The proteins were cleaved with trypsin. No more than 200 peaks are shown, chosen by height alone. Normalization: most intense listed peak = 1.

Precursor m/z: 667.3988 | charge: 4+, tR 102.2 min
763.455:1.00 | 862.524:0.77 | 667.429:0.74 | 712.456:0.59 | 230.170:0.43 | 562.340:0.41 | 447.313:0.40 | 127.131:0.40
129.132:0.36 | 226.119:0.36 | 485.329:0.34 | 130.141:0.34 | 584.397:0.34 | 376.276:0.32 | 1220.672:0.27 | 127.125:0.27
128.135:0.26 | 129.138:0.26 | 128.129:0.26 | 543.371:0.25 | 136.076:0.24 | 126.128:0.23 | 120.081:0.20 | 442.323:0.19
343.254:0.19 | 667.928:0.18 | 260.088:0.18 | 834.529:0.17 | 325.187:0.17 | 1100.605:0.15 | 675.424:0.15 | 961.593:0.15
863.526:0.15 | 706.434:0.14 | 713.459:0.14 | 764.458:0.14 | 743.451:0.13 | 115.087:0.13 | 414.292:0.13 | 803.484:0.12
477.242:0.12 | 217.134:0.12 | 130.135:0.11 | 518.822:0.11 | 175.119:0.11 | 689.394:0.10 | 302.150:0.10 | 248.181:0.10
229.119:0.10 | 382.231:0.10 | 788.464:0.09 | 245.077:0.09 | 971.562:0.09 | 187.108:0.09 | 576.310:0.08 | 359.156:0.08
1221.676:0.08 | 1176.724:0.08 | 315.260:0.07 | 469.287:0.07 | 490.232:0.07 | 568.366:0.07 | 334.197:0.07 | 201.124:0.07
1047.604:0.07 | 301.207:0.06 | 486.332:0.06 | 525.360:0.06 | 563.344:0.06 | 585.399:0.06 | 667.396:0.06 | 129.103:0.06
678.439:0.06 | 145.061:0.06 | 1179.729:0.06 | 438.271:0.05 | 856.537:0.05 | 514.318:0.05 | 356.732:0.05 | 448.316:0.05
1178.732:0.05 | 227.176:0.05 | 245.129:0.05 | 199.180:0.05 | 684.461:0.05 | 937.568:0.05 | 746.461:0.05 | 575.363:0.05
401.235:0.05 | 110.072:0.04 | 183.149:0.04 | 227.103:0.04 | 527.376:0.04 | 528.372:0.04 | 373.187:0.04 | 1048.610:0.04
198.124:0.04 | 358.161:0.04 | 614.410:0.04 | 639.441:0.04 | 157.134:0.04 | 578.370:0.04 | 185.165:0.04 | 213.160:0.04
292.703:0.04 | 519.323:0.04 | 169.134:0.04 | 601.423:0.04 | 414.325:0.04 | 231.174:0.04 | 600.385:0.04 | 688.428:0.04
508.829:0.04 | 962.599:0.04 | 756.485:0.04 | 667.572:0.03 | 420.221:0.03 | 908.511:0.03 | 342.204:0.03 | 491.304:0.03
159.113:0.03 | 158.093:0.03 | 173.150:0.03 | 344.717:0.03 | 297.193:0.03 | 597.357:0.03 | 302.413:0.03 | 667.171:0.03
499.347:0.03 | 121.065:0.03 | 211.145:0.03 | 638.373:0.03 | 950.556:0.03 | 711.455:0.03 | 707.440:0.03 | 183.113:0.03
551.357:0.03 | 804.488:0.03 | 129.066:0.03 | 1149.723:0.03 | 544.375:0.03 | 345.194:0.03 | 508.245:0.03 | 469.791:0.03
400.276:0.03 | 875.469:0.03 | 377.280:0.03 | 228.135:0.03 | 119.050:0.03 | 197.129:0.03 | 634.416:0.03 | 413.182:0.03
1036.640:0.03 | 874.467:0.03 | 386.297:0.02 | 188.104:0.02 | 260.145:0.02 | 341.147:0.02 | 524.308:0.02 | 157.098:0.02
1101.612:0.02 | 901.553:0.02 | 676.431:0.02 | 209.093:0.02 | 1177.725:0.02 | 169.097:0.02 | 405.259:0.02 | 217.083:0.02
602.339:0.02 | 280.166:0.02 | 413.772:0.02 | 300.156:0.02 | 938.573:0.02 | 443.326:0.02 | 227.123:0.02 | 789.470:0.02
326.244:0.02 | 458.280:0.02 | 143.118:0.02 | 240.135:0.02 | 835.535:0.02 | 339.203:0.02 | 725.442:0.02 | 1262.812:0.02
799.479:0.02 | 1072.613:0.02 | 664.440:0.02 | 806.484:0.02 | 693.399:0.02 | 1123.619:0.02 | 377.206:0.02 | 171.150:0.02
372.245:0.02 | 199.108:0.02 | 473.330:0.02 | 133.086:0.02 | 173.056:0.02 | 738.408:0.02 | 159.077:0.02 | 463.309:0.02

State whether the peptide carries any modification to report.
Yes, it carries a TMT 6/10/11-plex tag on the N-terminus and a TMT 6/10/11-plex tag on K21.

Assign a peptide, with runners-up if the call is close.
[TMT6plex]-ALAVQPQVLLLDEPFGALDAK[TMT6plex]
Probability: 99%
Runners-up: n/a

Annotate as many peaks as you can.
| m/z | ion |
|---|---|
| 376.276 | y1 |
| 447.313 | y2 |
| 562.340 | y3 |
| 675.424 | y4 |
| 746.461 | y5 |
| 803.484 | y6 |
| 950.556 | y7 |
| 1047.604 | y8 |
| 524.308 | y8²⁺ |
| 301.207 | b1 |
| 414.292 | b2 |
| 485.329 | b3 |
| 584.397 | b4 |
| 712.456 | b5 |
| 937.568 | b7 |
| 1036.640 | b8 |
| 1149.723 | b9 |
| 1262.812 | b10 |
| 386.297 | a2 |
| 684.461 | a5 |
| 667.396 | p⁴⁺ |
| 300.156 | ALD internal |
| 302.150 | PFG internal |
| 325.187 | VQP internal |
| 326.244 | VLL internal |
| 342.204 | LLD internal |
| 358.161 | LDE internal |
| 373.187 | PFGA internal |
| 438.271 | PQVL internal |
| 551.357 | PQVLL internal |
| 664.440 | PQVLLL internal |
| 120.081 | imm F |
| 230.170 | cleaved tag |
| 126.128 | reporter ion |
| 127.125 | reporter ion |
| 127.131 | reporter ion |
| 128.129 | reporter ion |
| 128.135 | reporter ion |
| 129.132 | reporter ion |
| 129.138 | reporter ion |
| 130.135 | reporter ion |
| 130.141 | reporter ion |
| 231.174 | cleaved tag+i |
| 377.280 | y1+i |
| 448.316 | y2+i |
| 486.332 | b3+i |
| 563.344 | y3+i |
| 585.399 | b4+i |
| 676.431 | y4+i |
| 713.459 | b5+i |
| 804.488 | y6+i |
| 938.573 | b7+i |
| 1048.610 | y8+i |

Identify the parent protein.
Sulfate/thiosulfate import ATP-binding protein CysA (cysA, P14788), residues 152 to 172.

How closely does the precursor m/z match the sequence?
Theoretical m/z 667.3938; mass error +7.5 ppm.

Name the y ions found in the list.
y1, y2, y3, y4, y5, y6, y7 and y8.

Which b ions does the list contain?
b1, b2, b3, b4, b5, b7, b8, b9 and b10.